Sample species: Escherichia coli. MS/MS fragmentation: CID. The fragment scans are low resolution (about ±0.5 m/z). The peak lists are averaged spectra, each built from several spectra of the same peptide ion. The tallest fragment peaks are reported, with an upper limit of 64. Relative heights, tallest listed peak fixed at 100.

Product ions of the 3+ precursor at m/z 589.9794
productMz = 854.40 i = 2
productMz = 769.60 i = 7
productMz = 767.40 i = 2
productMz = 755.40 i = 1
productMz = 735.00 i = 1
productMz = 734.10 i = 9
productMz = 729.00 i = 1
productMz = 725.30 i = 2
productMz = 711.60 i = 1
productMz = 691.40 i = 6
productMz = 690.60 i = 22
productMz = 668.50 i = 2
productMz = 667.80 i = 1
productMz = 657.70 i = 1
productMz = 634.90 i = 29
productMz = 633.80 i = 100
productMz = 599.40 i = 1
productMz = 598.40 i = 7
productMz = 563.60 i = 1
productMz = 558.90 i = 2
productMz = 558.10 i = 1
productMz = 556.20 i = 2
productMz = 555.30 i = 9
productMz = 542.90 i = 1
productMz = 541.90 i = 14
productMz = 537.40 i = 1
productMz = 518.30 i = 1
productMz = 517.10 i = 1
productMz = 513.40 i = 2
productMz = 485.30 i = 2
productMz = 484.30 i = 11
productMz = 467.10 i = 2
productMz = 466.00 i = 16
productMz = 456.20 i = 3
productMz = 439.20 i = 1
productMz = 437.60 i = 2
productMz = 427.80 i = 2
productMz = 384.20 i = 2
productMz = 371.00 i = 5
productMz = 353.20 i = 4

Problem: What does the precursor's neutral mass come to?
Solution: 1766.916 Da [(m/z − 1.00728) × 3].

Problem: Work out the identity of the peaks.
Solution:
y8	854.40
y8++	427.80
y10++	541.90
y11++	598.40
y12++	633.80
y13++	690.60
y14++	734.10
y15++	769.60
y15+++	513.40
b6-H2O	555.30
b7-H2O	668.50
y9++ or b5-H2O	484.30
b6-H2O 13C	556.20

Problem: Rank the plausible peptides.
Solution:
* ETASIALDLSGDGLHLR - 0.99